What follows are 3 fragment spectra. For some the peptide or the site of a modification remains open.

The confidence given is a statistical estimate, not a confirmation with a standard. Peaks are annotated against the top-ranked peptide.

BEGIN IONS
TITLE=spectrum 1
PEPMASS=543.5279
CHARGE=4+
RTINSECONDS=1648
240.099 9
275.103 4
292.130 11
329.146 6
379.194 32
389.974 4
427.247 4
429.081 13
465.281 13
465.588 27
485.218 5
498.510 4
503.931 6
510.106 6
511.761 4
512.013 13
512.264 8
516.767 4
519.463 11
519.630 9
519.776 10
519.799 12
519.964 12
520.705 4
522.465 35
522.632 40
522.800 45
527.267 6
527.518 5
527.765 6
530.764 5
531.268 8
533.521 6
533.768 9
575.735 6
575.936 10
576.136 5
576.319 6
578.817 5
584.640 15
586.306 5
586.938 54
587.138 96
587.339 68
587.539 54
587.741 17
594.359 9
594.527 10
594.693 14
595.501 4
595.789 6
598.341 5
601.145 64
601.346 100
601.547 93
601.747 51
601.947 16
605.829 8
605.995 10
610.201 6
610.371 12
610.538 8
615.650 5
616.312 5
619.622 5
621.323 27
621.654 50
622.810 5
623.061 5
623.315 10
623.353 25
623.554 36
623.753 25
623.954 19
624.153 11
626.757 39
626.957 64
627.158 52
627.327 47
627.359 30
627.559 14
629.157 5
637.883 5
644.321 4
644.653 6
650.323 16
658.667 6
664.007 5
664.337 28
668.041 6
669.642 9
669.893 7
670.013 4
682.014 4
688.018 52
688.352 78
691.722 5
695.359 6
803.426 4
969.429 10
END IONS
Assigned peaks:
- 695.359: y7
- 519.776: y10^2+ +SQK
- 576.319: y11^2+ +L
- 427.247: y12^3+ +K
- 465.588: y13^3+ +D
- 503.931: y14^3+ +D
- 584.640: y16^3+ +LE
- 627.327: y17^3+ +Q
- 670.013: y18^3+ +Q
- 292.130: b2 +YQ
- 275.103: b2-17
Assignment: YQQLEDDKLSQKSSSSKLS 0.90
Modified residues: none
Chemical formula: C91H151N25O36
Species: Homo sapiens

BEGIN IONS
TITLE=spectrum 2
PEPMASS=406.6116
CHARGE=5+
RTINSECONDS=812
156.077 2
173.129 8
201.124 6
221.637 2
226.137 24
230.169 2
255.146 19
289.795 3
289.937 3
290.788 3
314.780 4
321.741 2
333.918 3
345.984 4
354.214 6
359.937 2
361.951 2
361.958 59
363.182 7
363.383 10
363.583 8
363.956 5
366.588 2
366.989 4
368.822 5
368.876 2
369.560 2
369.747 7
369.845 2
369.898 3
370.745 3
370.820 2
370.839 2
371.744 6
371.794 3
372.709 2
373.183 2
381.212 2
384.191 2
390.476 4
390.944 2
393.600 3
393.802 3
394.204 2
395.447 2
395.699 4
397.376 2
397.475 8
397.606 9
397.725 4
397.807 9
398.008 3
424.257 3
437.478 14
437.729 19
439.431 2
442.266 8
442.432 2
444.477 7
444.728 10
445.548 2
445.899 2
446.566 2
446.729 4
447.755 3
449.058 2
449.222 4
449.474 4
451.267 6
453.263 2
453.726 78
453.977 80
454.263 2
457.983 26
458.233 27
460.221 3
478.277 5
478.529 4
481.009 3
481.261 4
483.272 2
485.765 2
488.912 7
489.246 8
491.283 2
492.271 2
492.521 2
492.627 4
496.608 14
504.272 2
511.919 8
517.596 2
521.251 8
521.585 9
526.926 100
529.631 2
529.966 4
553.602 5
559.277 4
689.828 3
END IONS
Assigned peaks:
- 156.077: y1 +H
- 255.146: y2 +V
- 354.214: y3 +V
- 451.267: y4 +P
- 226.137: y4^2+
- 366.588: y16^5+
- 201.124: b2 +SL
- 445.899: b12^3+
- 488.912: b13^3+ +E
- 526.926: b14^3+ +N
- 559.277: b15^3+ +P
- 460.221: y8-18^2+
- 173.129: a2
- 489.246: b13^3+ isotope
Assignment: SLPQKSHGRTQDENPVVH 0.90
Modified residues: none
Chemical formula: C85H137N29O29
Species: Homo sapiens

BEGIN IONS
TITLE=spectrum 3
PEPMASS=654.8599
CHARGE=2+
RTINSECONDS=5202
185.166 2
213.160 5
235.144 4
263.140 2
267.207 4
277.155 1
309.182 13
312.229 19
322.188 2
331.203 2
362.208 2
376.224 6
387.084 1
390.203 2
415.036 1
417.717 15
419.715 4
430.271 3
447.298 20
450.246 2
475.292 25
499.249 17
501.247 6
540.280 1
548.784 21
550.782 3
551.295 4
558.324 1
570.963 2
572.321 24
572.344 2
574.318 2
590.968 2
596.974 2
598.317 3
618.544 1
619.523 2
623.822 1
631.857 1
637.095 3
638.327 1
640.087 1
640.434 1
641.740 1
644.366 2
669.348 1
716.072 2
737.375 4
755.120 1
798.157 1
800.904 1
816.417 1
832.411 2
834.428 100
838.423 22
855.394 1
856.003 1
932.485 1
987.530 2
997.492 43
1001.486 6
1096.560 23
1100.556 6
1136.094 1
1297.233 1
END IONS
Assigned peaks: none
Assignment: no reliable match

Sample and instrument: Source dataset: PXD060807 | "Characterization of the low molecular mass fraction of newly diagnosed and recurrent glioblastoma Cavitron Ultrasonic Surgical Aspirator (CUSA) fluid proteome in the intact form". The biological material was derived from Homo sapiens. Recorded for this sample: material: CUSA fluid from 5-ALA positive periphery; clinical group: recurrent glioblastoma; extract: <10 kDa filtrate, intact peptides (FASP); pooling: pooled across patients. The peptides under study were measured in the absence of a protease digestion step. MS used: LTQ Orbitrap Elite.